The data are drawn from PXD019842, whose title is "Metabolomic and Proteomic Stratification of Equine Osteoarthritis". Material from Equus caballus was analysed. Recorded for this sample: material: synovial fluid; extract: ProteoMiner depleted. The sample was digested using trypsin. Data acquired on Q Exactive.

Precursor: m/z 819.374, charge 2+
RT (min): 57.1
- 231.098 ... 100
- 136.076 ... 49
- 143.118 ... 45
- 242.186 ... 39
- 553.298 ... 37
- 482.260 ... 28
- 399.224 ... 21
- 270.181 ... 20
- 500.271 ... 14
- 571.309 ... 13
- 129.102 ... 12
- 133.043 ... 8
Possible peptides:
* [+57.0215]-IVETALTPDSC[+57.0215]YPD [tentative, 40%]
* something unlisted [tentative, 60%]
Peak assignments: 231.098 y2 +PD; 270.181 b2 +[+57.0215]-IV; 399.224 b3 +E; 500.271 b4 +T; 571.309 b5 +A; 482.260 b4-H2O; 553.298 b5-H2O; 143.118 a1; 242.186 a2; 133.043 C(cam) immonium; 136.076 Y immonium